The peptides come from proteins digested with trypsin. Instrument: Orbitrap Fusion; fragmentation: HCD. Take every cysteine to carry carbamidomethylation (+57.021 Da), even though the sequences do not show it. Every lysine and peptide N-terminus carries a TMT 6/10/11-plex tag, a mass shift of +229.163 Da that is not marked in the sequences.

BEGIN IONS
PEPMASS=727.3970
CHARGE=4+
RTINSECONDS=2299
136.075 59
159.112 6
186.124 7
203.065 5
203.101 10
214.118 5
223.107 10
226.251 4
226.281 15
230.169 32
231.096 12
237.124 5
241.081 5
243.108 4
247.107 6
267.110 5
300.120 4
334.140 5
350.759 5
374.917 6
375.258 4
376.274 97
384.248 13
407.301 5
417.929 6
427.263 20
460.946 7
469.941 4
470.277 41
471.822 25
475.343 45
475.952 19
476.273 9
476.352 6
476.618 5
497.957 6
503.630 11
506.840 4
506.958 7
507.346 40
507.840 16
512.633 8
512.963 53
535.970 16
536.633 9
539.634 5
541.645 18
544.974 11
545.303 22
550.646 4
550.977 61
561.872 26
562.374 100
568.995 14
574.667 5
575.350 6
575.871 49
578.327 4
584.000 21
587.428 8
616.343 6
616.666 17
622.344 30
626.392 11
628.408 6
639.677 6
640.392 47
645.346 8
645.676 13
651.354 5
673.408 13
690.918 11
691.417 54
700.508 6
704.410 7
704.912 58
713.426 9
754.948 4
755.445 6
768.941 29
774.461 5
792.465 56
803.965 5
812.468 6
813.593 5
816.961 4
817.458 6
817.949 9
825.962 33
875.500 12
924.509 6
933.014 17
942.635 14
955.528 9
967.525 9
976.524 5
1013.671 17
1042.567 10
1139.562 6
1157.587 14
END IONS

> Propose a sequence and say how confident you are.
KLLEAHEEQNVDSYTESVK
Assignment confidence: high, 99%
Runners-up: none in contention

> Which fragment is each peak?
136.075 imm Y
186.124 int NV-CO
203.065 int DS
203.101 int TE-CO
214.118 int NV
230.169 tag ion
231.096 int TE
243.108 int QN
267.110 int HE
350.759 b(2)^2
376.274 y(1)
384.248 b(6)^3
407.301 b(3)^2
427.263 b(7)^3
470.277 b(8)^3
471.822 b(4)^2
475.343 y(2)
507.346 b(5)^2
512.963 b(9)^3
550.977 b(10)^3
562.374 y(3)
575.871 b(6)^2
584.000 b(11)^3
587.428 b(1)
622.344 b(12)^3
640.392 b(7)^2
651.354 b(13)^3
673.408 y(4)-H2O
691.417 y(4)
700.508 b(2)
704.912 b(8)^2
768.941 b(9)^2
774.461 y(5)-H2O
792.465 y(5)
813.593 b(3)
816.961 b(10)-H2O^2
817.458 b(10)-H2O^2 iso1
825.962 b(10)^2
875.500 b(11)^2
933.014 b(12)^2
942.635 b(4)
955.528 y(6)
967.525 b(13)-H2O^2
976.524 b(13)^2
1013.671 b(5)
1042.567 y(7)
1157.587 y(8)

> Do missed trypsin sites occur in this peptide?
Yes, 1: after K1.